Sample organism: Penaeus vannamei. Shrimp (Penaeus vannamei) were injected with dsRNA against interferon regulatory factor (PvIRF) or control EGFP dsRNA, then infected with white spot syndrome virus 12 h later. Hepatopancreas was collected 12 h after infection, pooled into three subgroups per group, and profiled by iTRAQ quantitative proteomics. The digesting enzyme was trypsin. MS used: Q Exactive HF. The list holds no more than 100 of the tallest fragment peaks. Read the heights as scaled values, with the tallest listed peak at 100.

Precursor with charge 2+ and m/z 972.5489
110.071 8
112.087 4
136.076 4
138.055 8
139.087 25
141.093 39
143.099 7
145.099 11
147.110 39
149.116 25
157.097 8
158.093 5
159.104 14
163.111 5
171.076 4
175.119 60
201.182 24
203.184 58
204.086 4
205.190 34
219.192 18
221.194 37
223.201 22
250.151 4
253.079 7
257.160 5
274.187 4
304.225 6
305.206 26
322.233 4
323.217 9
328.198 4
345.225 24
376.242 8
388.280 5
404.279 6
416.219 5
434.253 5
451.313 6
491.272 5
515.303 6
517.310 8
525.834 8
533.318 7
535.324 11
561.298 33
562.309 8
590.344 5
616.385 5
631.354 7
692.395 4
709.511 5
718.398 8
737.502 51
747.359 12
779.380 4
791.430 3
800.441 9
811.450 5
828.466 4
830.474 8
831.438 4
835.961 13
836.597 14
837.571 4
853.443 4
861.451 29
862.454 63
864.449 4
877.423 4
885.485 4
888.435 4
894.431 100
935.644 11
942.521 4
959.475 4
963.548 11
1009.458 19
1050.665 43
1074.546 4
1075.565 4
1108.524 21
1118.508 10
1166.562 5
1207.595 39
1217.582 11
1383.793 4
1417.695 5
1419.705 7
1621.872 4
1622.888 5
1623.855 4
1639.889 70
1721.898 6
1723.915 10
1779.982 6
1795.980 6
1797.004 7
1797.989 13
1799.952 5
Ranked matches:
1. (+304.21)-K(+304.21)VVDFGESEAVR 0.99
Precursor mass error: -5.4 ppm | Intensity explained: 35% | Cleavages seen: 9 of 11 | Order not fixed by the main ion series: G6-E7, S8-E9
Annotated peaks: imm. R-NH3 at 112.087; y1-NH3 at 158.093; y1 at 175.119; y2-NH3 at 257.160; y2 at 274.187; y3-NH3 at 328.198; y3 at 345.225; y5 at 561.298; b7++ at 692.395; a1 at 709.511; b1 at 737.502; y7 at 747.359; b9-H2O++ at 791.430; b9++ at 800.441; b10++ at 835.961; b11++ at 885.485; y8 at 894.431; b3 at 935.644; precursor-H2O++ at 963.548; y9 at 1009.458; b4 at 1050.665; y10 at 1108.524; y11 at 1207.595; b7 at 1383.793